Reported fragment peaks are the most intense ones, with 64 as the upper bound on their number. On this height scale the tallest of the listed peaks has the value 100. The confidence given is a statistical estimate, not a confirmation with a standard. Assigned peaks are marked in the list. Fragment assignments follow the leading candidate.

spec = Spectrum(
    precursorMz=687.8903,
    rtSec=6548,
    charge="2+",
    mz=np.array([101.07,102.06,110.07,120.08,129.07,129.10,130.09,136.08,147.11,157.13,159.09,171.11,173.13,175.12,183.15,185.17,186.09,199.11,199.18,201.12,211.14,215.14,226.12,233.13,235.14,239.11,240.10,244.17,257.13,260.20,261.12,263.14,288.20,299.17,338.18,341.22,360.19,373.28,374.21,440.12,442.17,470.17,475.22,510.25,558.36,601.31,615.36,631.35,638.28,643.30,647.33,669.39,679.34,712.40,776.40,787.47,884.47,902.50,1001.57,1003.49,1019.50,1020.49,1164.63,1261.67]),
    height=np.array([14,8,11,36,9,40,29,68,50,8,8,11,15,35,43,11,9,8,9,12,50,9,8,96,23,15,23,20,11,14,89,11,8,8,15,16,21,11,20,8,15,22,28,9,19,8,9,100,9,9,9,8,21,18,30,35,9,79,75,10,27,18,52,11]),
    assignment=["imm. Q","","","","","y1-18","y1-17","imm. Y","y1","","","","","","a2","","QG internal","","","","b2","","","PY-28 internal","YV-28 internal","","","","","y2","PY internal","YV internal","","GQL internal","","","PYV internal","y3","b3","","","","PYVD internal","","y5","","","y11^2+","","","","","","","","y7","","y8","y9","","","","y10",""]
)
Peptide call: IPYVDTQGQLIK
Match confidence: 99%
Theoretical neutral mass: 1373.7555 Da
Precursor mass error: +7.7 ppm
Explained intensity: 64%
Bonds covered: 9 of 11
Protein's organism: Homo sapiens
Stretches of unproven order: T6-Q7, G8-Q9

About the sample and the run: Organism of origin: Homo sapiens. The proteins underwent trypsin digestion. Spectra were acquired by HCD fragmentation.